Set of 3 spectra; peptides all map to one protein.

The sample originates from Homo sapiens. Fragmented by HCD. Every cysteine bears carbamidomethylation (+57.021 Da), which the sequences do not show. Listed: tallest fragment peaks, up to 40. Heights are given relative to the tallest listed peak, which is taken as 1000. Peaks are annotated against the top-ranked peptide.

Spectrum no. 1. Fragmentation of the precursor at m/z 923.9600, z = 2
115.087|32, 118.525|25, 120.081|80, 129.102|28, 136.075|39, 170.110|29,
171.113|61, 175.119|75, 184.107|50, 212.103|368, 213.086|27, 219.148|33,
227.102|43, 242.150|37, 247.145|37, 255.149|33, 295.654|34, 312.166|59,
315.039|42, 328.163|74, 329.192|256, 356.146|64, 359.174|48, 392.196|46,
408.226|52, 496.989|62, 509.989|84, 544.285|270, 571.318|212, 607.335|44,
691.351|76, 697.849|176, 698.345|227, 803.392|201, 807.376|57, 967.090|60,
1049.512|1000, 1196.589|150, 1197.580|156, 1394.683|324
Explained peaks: y1 +R (175.119); y5 (544.285); y6 +F (691.351); y9 +PNF (1049.512); y10 +F (1196.589); y12 +PT (1394.683); y12++ (697.849); y14++ +PN (803.392); b2 +IG (171.113); b3 +A (242.150); int PN-CO (184.107); int PN (212.103); int FPN (359.174); int FFP (392.196); imm(F) (120.081); y12++ 13C (698.345)
Putative peptide: IGAPNPTFPNFFPNSAR
Reliability: fairly confident, 90%
Not ruled out: none

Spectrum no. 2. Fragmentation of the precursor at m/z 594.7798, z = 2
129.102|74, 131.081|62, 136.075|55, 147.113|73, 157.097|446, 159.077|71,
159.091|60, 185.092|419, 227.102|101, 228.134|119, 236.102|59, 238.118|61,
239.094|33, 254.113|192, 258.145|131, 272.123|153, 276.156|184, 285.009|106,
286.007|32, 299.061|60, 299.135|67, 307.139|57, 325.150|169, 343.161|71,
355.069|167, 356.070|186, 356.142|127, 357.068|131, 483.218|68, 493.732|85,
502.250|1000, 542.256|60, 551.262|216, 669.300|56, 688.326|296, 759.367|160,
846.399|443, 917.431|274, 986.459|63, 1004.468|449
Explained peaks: y1 +K (147.113); y2 +E (276.156); y4 +PE (502.250); y5 +W (688.326); y6 +A (759.367); y7 +S (846.399); y8 +A (917.431); y9 +S (1004.468); y10++ +P (551.262); b2 +SP (185.092); b3 +S (272.123); b4 +A (343.161); y1-H2O (129.102); y2-H2O (258.145); y9-H2O (986.459); y9-H2O++ (493.732); y10-H2O++ (542.256); b3-H2O (254.113); b4-H2O (325.150); b6-H2O (483.218); b7-H2O (669.300); a2 (157.097); int SA-CO (131.081); int SA (159.077); int PE (227.102); imm(W) (159.091)
Putative peptide: SPSASAWPEEK
Reliability: confident, 99%
Not ruled out: none

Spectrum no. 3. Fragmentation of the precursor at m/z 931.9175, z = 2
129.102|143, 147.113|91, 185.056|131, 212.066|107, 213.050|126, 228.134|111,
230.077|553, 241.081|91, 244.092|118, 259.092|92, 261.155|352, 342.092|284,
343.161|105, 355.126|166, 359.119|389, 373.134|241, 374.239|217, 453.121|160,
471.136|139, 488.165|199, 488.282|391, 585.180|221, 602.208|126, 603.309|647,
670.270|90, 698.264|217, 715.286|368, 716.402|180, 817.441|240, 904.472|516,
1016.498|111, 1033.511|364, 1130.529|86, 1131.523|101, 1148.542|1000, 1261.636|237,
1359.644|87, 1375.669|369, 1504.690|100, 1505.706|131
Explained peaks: y1 +K (147.113); y2 +N (261.155); y3 +L (374.239); y4 +N (488.282); y5 +D (603.309); y7 +TI (817.441); y8 +S (904.472); y9 +E (1033.511); y10 +D (1148.542); y11 +L (1261.636); y12 +N (1375.669); b2 +DN (230.077); b3 +E (359.119); b4 +E (488.165); b5 +N (602.208); b6 +L (715.286); y1-H2O (129.102); y10-H2O (1130.529); y10-NH3 (1131.523); b2-H2O (212.066); b2-NH3 (213.050); b3-NH3 (342.092); b4-NH3 (471.136); b5-NH3 (585.180); b6-NH3 (698.264); int NL (228.134); int EE-H2O (241.081); int NE (244.092); int EE (259.092); int NLD (343.161); int NEE-H2O (355.126); int NEE (373.134)
Putative peptide: DNEENLDESTIDNLNK
Reliability: confident, 99%
Not ruled out: none

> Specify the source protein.
Glutaminyl-peptide cyclotransferase (QPCT, Q16769).

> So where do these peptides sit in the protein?
SPSASAWPEEK (30-40), IGAPNPTFPNFFPNSAR (250-266), DNEENLDESTIDNLNK (334-349).

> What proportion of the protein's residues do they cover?
Coverage: 44 of 361 residues, 12%.